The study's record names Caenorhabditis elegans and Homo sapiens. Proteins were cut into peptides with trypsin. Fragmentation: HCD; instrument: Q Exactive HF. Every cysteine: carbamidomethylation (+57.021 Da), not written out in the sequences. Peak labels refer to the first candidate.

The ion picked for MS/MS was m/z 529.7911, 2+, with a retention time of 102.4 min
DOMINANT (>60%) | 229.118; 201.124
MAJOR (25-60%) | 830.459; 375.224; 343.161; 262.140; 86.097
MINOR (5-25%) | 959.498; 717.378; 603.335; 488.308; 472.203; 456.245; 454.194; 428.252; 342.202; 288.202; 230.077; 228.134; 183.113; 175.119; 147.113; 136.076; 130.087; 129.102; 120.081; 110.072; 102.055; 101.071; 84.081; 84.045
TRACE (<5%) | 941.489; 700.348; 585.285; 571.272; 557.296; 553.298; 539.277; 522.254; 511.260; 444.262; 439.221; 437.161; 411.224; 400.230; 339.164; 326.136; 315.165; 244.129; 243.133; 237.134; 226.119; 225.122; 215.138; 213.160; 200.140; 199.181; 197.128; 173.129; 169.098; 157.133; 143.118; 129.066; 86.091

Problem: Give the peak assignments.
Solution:
y1	147.113
y2	262.140
y3	375.224
y4	488.308
y5	603.335
y6	717.378
y7	830.459
y8	959.498
b2	229.118
b3	342.202
b4	456.245
b5	571.272
y1-H2O	129.102
y1-NH3	130.087
y2-H2O	244.129
y6-NH3	700.348
y8-H2O	941.489
b4-NH3	439.221
a2	201.124
a4	428.252
int LN-CO	200.140
int EL-CO	215.138
int EL-H2O	225.122
int LN	228.134
int ND	230.077
int EL	243.133
int LND	343.161
int ELND	472.203
imm E-H2O	84.045
imm K-NH3	84.081
imm L/I	86.097
imm E	102.055

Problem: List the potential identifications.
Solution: VELNDILDK 0.99

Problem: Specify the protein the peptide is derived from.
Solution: NADH dehydrogenase [ubiquinone] iron-sulfur protein 4, mitochondrial (lpd-5, Q9N4L8, Caenorhabditis elegans), residues 38 to 46.

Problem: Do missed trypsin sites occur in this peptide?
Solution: No, none.

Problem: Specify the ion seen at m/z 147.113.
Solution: Ion: y1. m/z: 147.113. Corresponds to the last residue (K), charge 1+.